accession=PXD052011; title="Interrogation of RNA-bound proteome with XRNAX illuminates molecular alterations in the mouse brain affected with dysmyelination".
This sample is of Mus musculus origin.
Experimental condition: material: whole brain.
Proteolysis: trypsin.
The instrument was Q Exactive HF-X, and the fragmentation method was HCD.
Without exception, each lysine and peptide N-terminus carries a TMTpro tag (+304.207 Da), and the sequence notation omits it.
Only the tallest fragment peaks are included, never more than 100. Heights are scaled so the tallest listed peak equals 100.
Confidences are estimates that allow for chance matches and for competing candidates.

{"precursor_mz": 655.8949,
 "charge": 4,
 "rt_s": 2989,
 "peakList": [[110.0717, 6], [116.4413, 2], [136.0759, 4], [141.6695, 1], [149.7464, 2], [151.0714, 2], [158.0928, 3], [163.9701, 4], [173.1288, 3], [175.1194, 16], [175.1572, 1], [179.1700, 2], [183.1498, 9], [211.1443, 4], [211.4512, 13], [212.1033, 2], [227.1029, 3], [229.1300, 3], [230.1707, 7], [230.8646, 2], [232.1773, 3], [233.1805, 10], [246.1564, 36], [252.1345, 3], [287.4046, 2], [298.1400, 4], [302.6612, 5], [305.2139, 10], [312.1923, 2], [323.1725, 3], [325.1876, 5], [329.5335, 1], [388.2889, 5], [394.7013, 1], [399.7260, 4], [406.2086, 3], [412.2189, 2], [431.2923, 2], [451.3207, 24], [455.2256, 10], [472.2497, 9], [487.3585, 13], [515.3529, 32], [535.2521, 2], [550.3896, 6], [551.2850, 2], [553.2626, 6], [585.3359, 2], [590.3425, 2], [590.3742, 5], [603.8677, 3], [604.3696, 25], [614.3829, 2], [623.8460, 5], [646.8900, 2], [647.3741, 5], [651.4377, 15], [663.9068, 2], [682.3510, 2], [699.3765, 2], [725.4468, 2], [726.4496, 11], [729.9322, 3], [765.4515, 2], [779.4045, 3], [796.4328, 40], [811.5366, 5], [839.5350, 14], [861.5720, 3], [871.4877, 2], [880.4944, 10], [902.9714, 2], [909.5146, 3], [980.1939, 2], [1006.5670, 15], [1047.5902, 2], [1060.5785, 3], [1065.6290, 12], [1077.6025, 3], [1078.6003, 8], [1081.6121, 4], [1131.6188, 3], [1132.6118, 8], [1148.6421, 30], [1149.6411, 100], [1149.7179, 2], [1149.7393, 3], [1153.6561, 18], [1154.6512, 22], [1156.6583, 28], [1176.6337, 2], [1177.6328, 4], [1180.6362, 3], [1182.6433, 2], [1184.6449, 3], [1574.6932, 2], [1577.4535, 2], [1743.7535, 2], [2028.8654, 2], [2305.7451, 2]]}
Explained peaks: 305.2139 [tag ion], 431.2923 [y5^2], 451.3207 [y1], 550.3896 [y2], 590.3425 [b3], 604.3696 [b6^2], 647.3741 [b4], 651.4377 [y3], 729.9322 [b9^2], 765.4515 [b10^2], 861.5720 [y5], 871.4877 [b12-18^2], 880.4944 [b12^2]
Possible identities:
* GLN[+0.9840]GQKPPGATEPITVK (fairly high, 85%)
* something else (very low, 15%)
Modifications: deamidation on N3 | Chemical formula: C99[13C]21H201N23[15N]6O34 | Precursor mass error: +3.3 ppm | Share of listed intensity explained: 15% | Bonds covered: 9 of 16 | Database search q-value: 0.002 | Stretches of unproven order: G1-N3, Q5-K6, P7-G9, T11-E12, P13-I14